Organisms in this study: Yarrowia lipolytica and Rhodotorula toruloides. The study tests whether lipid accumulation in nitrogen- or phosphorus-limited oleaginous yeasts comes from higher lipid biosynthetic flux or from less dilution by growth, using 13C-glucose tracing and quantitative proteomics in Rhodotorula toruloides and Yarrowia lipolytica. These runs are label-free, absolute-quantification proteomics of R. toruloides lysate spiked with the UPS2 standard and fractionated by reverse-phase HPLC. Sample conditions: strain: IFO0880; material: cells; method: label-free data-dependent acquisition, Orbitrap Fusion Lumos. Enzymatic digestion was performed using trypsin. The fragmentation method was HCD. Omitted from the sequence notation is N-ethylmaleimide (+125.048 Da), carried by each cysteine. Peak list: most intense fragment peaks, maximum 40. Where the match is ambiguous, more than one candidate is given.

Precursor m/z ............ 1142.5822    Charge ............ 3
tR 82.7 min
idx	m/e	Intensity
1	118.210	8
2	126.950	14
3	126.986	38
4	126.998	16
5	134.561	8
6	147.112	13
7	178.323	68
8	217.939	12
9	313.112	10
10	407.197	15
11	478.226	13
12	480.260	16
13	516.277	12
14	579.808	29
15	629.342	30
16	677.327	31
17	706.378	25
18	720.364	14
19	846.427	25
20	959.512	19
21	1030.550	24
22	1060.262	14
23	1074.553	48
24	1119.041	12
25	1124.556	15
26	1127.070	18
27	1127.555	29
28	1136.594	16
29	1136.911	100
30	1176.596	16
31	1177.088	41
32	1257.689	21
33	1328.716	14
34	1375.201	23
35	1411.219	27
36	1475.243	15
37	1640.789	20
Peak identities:
ion	m/z
prec-17^3	1136.911
y_10	1074.553
b_23^2 M+1	1177.088
y_6	677.327
b_12^2	629.342
b_11^2	579.808
b_14-18^2	706.378
b_8	846.427
b_10	1030.550
b_27^2	1375.201
b_12	1257.689
b_9	959.512
b_22^2	1127.070
b_23^2	1176.596
prec-18^3	1136.594
b_9^2	480.260
y_3	407.197
b_13	1328.716
y_13^2	720.364
y_4	478.226
y_1	147.112
ID: RAITTSSEIAQVATISANGDEHVGNLIAQAMEK
Reliability: 90%
Chemical formula: C143H241N43O52S | Monoisotopic mass: 3424.7256 Da | Share of listed intensity explained: 63% | Backbone bonds with an ion: 13 of 32